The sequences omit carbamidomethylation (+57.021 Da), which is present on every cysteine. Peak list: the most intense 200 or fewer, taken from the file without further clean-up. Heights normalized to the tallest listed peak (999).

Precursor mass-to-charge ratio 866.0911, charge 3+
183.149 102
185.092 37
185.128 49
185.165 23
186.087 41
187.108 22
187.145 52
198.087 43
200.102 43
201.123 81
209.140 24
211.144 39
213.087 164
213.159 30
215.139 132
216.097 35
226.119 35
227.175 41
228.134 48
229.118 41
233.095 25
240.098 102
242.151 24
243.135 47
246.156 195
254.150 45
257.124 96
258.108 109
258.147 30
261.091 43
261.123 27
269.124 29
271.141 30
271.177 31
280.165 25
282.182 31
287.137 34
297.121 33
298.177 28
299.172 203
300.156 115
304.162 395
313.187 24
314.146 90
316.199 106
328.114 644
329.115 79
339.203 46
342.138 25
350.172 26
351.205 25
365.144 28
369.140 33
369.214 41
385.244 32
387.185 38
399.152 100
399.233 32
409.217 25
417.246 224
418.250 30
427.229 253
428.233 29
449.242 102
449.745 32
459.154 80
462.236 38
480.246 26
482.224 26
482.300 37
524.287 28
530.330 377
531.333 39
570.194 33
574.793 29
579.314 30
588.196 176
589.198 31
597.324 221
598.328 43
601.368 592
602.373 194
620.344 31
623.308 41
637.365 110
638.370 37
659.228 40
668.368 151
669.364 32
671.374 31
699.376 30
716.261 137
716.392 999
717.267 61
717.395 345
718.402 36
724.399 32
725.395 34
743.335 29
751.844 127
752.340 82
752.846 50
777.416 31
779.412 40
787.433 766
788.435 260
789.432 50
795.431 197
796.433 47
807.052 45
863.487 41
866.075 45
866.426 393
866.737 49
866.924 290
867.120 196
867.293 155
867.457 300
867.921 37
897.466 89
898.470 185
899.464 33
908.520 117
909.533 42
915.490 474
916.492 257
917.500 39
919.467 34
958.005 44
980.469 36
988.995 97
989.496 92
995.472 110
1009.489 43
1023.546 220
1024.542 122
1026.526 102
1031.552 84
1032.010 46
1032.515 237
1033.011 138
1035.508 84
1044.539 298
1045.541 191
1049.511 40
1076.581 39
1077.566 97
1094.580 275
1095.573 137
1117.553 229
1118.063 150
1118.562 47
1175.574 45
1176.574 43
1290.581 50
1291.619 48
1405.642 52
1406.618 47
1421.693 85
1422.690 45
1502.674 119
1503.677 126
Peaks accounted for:
y2 304.16
y3 417.25
y4 530.33
y5 601.37
y6 716.39
y7 787.43
y8 915.49
y9 1044.54
y10 1175.57
y12 1405.64
y13 1502.67
y13++ 751.84
b3 299.17
b4 427.23
b5 524.29
b6 637.37
b7 724.40
b8 795.43
b9 908.52
b10 1023.55
b11 1094.58
b14 1421.69
y2-NH3 287.14
y3-H2O 399.23
y6-NH3 699.38
y8-NH3 898.47
y8-H2O++ 449.24
y9-H2O 1026.53
y13-NH3++ 743.34
b4-H2O 409.22
b6-NH3 620.34
b8-H2O 777.42
b11-H2O 1076.58
b11-NH3 1077.57
a3 271.18
int. PL-CO 183.15
int. PD-CO 185.09
int. AL 185.13
int. GQ 186.09
int. QA 200.10
int. LS 201.12
int. PL 211.14
int. PD 213.09
int. IE-CO 215.14
int. QP 226.12
int. LI 227.18
int. LD 229.12
int. ME-CO 233.10
int. EQ-H2O 240.10
int. IE 243.14
int. QQ 257.12
int. EQ 258.11
int. ME 261.09
int. PLS-H2O 280.17
int. PLS 298.18
int. ALD 300.16
int. GQQ 314.15
int. PDD 328.11
int. QPL 339.20
int. PLSA 369.21
int. LSAL 385.24
int. SALD 387.19
int. DAPD 399.15
int. PDDM 459.15
int. PLSAL 482.30
int. PDDME 588.20
int. PLSALD 597.32
int. PDDMEQ 716.26
int. PDD M+1 329.12
y3 M+1 418.25
b4 M+1 428.23
y8-H2O++ M+1 449.75
y4 M+1 531.33
int. PDDME M+1 589.20
int. PLSALD M+1 598.33
y5 M+1 602.37
b6 M+1 638.37
int. PDDMEQ M+1 717.27
y6 M+1 717.40
y6 M+2 718.40
y13++ M+1 752.34
y13++ M+2 752.85
y7 M+1 788.44
y7 M+2 789.43
b8 M+1 796.43
y8 M+1 916.49
y8 M+2 917.50
b10 M+1 1024.54
y9 M+1 1045.54
b11 M+1 1095.57
y10 M+1 1176.57
b14 M+1 1422.69
y13 M+1 1503.68
Plausible peptides:
1) LGQQPLSALDAPDDMEQAN[Deamidated]ALIER | 99%
Mods: deamidation on N19
Formula: C109H178N30O41S
Backbone bonds with an ion: 19 of 23
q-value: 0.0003
Taxon: Myxococcus xanthus
Observed mass: 2595.251 Da
Residues the ladder does not order: L1-Q3, E23-R24

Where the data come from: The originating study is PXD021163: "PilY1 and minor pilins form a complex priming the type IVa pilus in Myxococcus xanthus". The sample is from Myxococcus xanthus DK 1622. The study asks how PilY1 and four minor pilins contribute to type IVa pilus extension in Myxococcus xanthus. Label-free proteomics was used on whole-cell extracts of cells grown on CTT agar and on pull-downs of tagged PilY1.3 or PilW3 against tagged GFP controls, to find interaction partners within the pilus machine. Recorded for this sample: strain: DK1622 derivative. The protease used was trypsin. The mass spectrometer used for acquisition was Q Exactive.